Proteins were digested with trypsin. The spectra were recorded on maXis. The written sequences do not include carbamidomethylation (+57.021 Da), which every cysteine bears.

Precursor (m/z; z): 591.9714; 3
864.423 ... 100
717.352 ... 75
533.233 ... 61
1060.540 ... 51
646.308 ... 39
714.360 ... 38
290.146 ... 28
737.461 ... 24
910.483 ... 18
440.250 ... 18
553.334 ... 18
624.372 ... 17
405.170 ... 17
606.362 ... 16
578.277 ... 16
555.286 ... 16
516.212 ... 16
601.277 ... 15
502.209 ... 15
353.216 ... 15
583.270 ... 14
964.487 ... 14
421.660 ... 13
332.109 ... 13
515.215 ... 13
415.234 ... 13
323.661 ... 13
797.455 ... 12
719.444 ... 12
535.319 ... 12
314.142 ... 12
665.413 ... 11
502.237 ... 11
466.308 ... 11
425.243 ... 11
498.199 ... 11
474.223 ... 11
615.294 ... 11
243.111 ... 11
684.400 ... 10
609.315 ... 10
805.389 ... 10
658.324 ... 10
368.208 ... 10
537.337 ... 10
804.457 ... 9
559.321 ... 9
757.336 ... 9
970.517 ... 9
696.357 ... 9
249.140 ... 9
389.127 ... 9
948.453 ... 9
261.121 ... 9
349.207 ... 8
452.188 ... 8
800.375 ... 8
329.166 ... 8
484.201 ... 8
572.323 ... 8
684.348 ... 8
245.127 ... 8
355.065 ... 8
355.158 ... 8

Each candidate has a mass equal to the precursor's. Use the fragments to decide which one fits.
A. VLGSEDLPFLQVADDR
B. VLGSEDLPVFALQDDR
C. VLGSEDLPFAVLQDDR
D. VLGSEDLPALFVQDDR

B. The b and y ion matches total 5 for A, 11 for B, 8 for C and 6 for D.

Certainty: 99%
Marked peaks:
* 290.146 = y2
* 323.661 = y5++
* 332.109 = internal SED
* 389.127 = internal GSED
* 405.170 = y3
* 415.234 = internal PVFA
* 515.215 = y4-H2O
* 516.212 = y4-NH3
* 533.233 = y4
* 583.270 = b6-H2O
* 601.277 = b6
* 646.308 = y5
* 696.357 = b7-H2O
* 714.360 = b7
* 717.352 = y6
* 864.423 = y7
* 910.483 = b9
* 1060.540 = y9